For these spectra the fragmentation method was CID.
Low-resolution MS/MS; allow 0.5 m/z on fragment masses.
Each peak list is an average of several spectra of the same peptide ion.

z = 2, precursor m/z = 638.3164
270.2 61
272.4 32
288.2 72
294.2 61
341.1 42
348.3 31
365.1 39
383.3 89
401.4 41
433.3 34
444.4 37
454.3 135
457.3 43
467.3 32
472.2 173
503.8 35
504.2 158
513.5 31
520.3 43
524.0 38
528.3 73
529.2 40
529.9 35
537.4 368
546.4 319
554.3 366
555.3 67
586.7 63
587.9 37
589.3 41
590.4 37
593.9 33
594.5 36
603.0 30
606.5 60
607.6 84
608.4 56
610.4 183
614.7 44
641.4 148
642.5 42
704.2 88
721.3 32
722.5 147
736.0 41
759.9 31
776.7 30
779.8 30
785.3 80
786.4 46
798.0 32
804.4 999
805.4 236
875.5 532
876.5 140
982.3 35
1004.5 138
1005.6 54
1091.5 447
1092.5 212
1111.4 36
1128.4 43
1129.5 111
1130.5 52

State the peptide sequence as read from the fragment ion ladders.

Neutral mass 1274.618 Da (precursor m/z 638.3164, 2+).

Starting from water plus a proton (19.018), the y series reads from the C-terminus:
y2 294.2: +275.2 = a mass that would fit F + K/Q, or K/Q + M(+15.99)
y3 457.3: +163.1 = Y
y4 554.3: +97.0 = P
y5 641.4: +87.1 = S
y6 804.4: +163.0 = Y
y7 875.5: +71.1 = A
y8 1004.5: +129.0 = E
y9 1091.5: +87.0 = S
Difference between MH+ and the last y ion: 184.1 = a mass that would fit A + L/I, or P + S

b ladder (N-terminus first), start = proton (1.007):
b ion 472.2: +471.2 = a gap (residues unknown)
b ion 722.5: +250.3 = a mass that would fit C + F, or C + M(+15.99), or H + L/I, or S + Y
b ion 1129.5: +407.0 = a gap (residues unknown)
What is left from the last b ion to MH+ less water: 128.1 = K/Q

Joining the ladders at b 1129.5 and y 294.2: 147.1 = F

These steps get as far as {184.1}SEAYSPYF(K/Q), leaving the gaps open.

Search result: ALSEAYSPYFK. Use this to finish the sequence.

AL weighs 184.121, for the gap of 184.1.
Its calculated mass is 1274.618 Da, and the precursor gives 1274.618.

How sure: 99%
Annotated peaks: y2+ at 294.2, b4-H2O+ at 383.3, b5-H2O+ at 454.3, y3+ at 457.3, b5+ at 472.2, y9++ at 546.4, y4+ at 554.3, y4+ isotope at 555.3, y5+ at 641.4, y5+ isotope at 642.5, b7-H2O+ at 704.2, b7+ at 722.5, y6+ at 804.4, y6+ isotope at 805.4, y7+ at 875.5, y7+ isotope at 876.5, y8+ at 1004.5, y8+ isotope at 1005.6, y9+ at 1091.5, y9+ isotope at 1092.5, b10+ at 1129.5, b10+ isotope at 1130.5